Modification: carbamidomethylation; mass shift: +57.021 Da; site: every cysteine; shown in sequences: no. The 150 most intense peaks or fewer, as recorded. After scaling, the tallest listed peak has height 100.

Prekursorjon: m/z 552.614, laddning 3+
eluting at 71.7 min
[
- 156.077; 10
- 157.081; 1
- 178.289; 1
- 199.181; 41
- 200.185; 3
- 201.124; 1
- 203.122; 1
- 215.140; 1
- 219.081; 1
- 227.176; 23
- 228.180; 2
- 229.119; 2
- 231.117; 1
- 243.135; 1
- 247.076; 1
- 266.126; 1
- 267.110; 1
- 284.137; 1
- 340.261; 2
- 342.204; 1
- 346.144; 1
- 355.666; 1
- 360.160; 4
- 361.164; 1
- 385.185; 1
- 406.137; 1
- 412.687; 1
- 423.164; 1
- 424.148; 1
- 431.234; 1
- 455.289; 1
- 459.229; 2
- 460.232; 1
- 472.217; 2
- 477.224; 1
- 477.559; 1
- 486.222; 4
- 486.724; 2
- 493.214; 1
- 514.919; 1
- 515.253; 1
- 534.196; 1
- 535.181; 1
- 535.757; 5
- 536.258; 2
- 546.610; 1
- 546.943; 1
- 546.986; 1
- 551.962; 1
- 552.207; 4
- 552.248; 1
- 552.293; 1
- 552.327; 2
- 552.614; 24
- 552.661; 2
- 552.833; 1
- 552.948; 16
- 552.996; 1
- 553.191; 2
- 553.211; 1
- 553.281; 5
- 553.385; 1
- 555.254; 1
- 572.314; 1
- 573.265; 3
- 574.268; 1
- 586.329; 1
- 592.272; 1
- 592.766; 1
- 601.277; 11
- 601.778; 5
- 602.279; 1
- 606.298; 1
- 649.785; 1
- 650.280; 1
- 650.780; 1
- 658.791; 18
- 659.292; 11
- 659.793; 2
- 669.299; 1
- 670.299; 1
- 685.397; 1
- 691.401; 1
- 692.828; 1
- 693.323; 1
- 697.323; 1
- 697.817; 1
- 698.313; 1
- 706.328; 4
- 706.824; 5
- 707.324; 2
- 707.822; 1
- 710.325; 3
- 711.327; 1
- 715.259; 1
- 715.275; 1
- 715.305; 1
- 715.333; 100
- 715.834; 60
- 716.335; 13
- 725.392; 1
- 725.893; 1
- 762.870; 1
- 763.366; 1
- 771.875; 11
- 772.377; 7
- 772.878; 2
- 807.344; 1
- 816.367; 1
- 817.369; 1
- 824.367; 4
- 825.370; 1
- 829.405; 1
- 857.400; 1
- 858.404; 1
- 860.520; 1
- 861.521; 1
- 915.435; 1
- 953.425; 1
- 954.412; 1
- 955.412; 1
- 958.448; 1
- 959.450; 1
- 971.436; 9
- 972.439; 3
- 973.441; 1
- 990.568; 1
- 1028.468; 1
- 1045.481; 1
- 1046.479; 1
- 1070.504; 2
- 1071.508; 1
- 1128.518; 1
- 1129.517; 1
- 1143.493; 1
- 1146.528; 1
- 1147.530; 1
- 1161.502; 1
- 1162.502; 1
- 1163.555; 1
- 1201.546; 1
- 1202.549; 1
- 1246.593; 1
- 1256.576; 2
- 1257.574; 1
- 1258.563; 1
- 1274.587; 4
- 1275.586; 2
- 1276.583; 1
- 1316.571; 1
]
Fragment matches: y12++ (715.333); y12++ isotope (715.834); a2 (199.181); prec+++ (552.614); b2 (227.176); y11++ (658.791); prec+++ isotope (552.948); y12++ 2nd isotope (716.335); y10++ (601.277); y13++ (771.875); y11++ isotope (659.292); y1 (156.077); y8 (971.436); y13++ isotope (772.377); y12-NH3++ (706.824); y9++ (535.757); y10++ isotope (601.778); int. LDM (360.160); y12-H2O++ (706.328); y7 (824.367); y8++ (486.222); y6 (710.325); y8 isotope (972.439); a2 isotope (200.185); y5 (573.265); y9 (1070.504); int. LD (229.119); y11++ 2nd isotope (659.793); y4 (472.217); int. LDMV (459.229); y12-NH3++ isotope (707.324); y8++ isotope (486.724); y13++ 2nd isotope (772.878); b2 isotope (228.180); y9++ isotope (536.258); b3 (340.261); int. DM (247.076); int. ILD (342.204); int. DMV (346.144); y11-H2O++ (649.785); y11 (1316.571); y7 isotope (825.370); y3 (385.185); y12+++ (477.224); y9 isotope (1071.508); y10-NH3++ (592.766); y10++ 2nd isotope (602.279); b4 (455.289); y8-H2O (953.425); y8-NH3 (954.412); y6++ (355.666); y10 (1201.546); y13+++ (514.919); int. DM-CO (219.081); y2-NH3 (267.110); y13-NH3++ (763.366); y10-H2O++ (592.272); int. LDM isotope (361.164); y2 (284.137); int. MV-CO (203.122); y13-H2O++ (762.870); y5 isotope (574.268); int. LD-CO (201.124); y2-H2O (266.126); y6 isotope (711.327); y8 2nd isotope (973.441); y7++ (412.687); y1 isotope (157.081); prec-NH3+++ (546.943); y13+++ isotope (515.253); y5-H2O (555.254); y10 isotope (1202.549); y12+++ isotope (477.559); y7-NH3 (807.344); y8-NH3 isotope (955.412); y12-NH3++ 2nd isotope (707.822); int. LDMV isotope (460.232); b6 (685.397); b5 (586.329); int. MV (231.117); prec-H2O+++ (546.610); int. DMVF (493.214)
Possible sequences:
- IILDMVFNHTSTQH	0.99
Calculated mass: 1654.8137 Da
Matched intensity: 89%
From protein: Trehalose-6-phosphate hydrolase (treC, P28904)
Location: 97-110
Neutral mass: 1654.820 Da
Termini: one end was not made by the enzyme
Stretches of unproven order: none

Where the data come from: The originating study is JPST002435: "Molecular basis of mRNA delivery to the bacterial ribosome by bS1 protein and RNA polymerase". This one is from Escherichia coli. Sample details: fraction: peptide SEC fraction 10. The digestion used trypsin. Peptides were fragmented with HCD and the spectra were recorded on Orbitrap Fusion Lumos.